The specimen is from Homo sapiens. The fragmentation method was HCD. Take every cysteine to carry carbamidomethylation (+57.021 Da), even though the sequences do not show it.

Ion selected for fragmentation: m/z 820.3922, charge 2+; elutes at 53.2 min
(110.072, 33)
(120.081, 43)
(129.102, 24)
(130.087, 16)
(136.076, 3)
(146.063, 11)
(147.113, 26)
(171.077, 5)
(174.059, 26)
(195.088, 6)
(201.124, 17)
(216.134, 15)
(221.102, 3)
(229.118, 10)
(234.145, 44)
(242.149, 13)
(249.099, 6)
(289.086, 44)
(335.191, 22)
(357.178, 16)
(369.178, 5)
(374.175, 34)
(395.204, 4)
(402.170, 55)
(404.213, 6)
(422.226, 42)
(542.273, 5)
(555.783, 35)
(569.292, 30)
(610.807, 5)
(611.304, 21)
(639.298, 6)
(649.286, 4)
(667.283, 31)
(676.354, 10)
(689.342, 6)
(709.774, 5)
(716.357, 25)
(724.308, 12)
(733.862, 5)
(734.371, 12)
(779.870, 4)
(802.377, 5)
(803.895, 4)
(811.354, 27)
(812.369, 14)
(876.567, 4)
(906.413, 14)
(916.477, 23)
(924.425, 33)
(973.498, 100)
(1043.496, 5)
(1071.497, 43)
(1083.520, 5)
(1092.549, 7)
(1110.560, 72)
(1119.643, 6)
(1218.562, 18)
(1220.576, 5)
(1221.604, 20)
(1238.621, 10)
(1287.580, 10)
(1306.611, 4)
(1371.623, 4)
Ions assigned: 147.113 -> y1 +K; 234.145 -> y2 +S; 335.191 -> y3 +T; 422.226 -> y4 +S; 569.292 -> y5 +F; 716.357 -> y6 +F; 916.477 -> y8 +SL; 973.498 -> y9 +G; 1110.560 -> y10 +H; 555.783 -> y10(2+); 1238.621 -> y11 +Q; 676.354 -> y12(2+) +L; 733.862 -> y13(2+) +D; 174.059 -> b1 +[Acetyl]-M; 289.086 -> b2 +D; 402.170 -> b3 +L; 667.283 -> b5 +QH; 724.308 -> b6 +G; 924.425 -> b8 +SL; 1071.497 -> b9 +F; 1218.562 -> b10 +F; 129.102 -> y1-H2O; 130.087 -> y1-NH3; 216.134 -> y2-H2O; 404.213 -> y4-H2O; 1092.549 -> y10-H2O; 1221.604 -> y11-NH3; 610.807 -> y11-H2O(2+); 611.304 -> y11-NH3(2+); 649.286 -> b5-H2O; 906.413 -> b8-H2O; 1287.580 -> b11-H2O; 146.063 -> a1; 374.175 -> a3; 1043.496 -> a9; 195.088 -> HG internal; 201.124 -> SL internal; 229.118 -> DL internal; 242.149 -> LQ internal; 357.178 -> DLQ internal; 395.204 -> HGSL internal; 110.072 -> imm H; 120.081 -> imm F
Peptide candidates:
1. [Acetyl]-MDLQHGSLFFSTSK | almost certain
Modified residues: acetylation on the N-terminus; Mass error: -0.8 ppm; Share of listed intensity explained: 88%; Cleavages seen: 12 of 13; Order not fixed by the main ion series: S7-L8